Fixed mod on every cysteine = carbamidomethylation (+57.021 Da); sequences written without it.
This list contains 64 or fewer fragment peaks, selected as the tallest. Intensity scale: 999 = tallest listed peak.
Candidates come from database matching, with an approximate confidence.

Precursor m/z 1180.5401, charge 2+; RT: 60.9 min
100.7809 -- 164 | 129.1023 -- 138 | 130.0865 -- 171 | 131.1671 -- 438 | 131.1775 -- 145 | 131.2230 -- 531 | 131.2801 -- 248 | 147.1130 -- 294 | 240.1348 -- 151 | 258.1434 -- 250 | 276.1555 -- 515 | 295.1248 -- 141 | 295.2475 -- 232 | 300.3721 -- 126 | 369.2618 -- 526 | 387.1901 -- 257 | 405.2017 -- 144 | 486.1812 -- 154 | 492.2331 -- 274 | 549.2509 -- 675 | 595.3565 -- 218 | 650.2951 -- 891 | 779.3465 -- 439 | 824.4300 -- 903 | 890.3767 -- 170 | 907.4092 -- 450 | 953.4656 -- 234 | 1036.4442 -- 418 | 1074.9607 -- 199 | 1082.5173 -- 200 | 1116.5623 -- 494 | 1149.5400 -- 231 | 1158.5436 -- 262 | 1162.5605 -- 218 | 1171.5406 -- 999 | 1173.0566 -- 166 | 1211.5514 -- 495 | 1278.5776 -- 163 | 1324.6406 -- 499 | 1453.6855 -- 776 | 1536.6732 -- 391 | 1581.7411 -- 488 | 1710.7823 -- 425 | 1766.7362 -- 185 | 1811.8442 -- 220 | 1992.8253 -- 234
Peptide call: VIRPENDEEEIEQETGSEEK
Match confidence: almost certain
Also possible: -
Molecular formula: C96H154N26O43
Precursor error: -0.3 ppm
Matched intensity: 74%
Backbone bonds with an ion: 15 of 19
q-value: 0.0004
Specificity: one end was not made by the enzyme
Residues the ladder does not order: V1-R3, P4-E5, N6-D7
Fragment assignments:
100.7809 -- 164 [?] | 129.1023 -- 138 [y1-H2O] | 130.0865 -- 171 [y1-NH3] | 131.1671 -- 438 [?] | 131.1775 -- 145 [?] | 131.2230 -- 531 [?] | 131.2801 -- 248 [?] | 147.1130 -- 294 [y1] | 240.1348 -- 151 [?] | 258.1434 -- 250 [y2-H2O] | 276.1555 -- 515 [y2] | 295.1248 -- 141 [?] | 295.2475 -- 232 [?] | 300.3721 -- 126 [?] | 369.2618 -- 526 [b3] | 387.1901 -- 257 [y3-H2O] | 405.2017 -- 144 [y3] | 486.1812 -- 154 [?] | 492.2331 -- 274 [y4] | 549.2509 -- 675 [y5] | 595.3565 -- 218 [b5] | 650.2951 -- 891 [y6] | 779.3465 -- 439 [y7] | 824.4300 -- 903 [b7] | 890.3767 -- 170 [y8-NH3] | 907.4092 -- 450 [y8] | 953.4656 -- 234 [b8] | 1036.4442 -- 418 [y9] | 1074.9607 -- 199 [?] | 1082.5173 -- 200 [b9] | 1116.5623 -- 494 [?] | 1149.5400 -- 231 [y10] | 1158.5436 -- 262 [?] | 1162.5605 -- 218 [?] | 1171.5406 -- 999 [prec-H2O++] | 1173.0566 -- 166 [?] | 1211.5514 -- 495 [b10] | 1278.5776 -- 163 [y11] | 1324.6406 -- 499 [b11] | 1453.6855 -- 776 [b12] | 1536.6732 -- 391 [y13] | 1581.7411 -- 488 [b13] | 1710.7823 -- 425 [b14] | 1766.7362 -- 185 [?] | 1811.8442 -- 220 [b15] | 1992.8253 -- 234 [?]

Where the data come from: Peptides were produced with trypsin as the protease. The spectra were recorded with HCD fragmentation.